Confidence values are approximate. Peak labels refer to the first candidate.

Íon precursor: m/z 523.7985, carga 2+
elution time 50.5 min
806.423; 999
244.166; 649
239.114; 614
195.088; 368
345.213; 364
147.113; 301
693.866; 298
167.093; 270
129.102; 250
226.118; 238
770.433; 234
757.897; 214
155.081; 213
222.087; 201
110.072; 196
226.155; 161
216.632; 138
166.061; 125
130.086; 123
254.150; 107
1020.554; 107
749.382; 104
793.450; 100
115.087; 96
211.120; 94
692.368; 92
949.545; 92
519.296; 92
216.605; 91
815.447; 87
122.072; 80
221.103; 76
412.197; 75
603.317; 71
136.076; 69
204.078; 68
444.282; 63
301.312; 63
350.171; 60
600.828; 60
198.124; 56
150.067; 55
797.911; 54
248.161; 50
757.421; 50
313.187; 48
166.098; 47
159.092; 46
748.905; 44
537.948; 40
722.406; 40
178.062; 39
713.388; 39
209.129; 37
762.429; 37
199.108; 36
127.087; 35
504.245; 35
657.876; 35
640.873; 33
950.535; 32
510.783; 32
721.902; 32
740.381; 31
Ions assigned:
m/z 147.11: y1 +K
m/z 248.16: y2 +T
m/z 345.21: y3 +P
m/z 444.28: y4 +V
m/z 793.45: y7 +SYV
m/z 949.55: y9 +GV
m/z 155.08: b2 +PG
m/z 254.15: b3 +V
m/z 504.25: b5 +SY
m/z 603.32: b6 +V
m/z 129.10: y1-H2O
m/z 130.09: y1-NH3
m/z 127.09: a2
m/z 226.16: a3
m/z 350.17: VSY internal
m/z 136.08: imm(Y)
Hits:
* PGVSYVVPTK (confident, 99%)
PTMs: none; Elemental formula: C49H79N11O14; Calculated monoisotopic mass: 1045.5808 Da; Explained intensity: 24%; Backbone bonds with an ion: 8 of 9; From protein: Mast/stem cell growth factor receptor Kit (Kit, P05532); Species: Mus musculus

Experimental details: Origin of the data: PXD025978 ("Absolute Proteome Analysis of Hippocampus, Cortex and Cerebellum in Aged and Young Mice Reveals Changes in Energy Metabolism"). The biological material was derived from Mus musculus. Conditions of this sample: strain: C57BL/10J; extract: SDS lysate, MED FASP LysC and trypsin digest. Cleaved with trypsin. Setup: Q Exactive HF, HCD.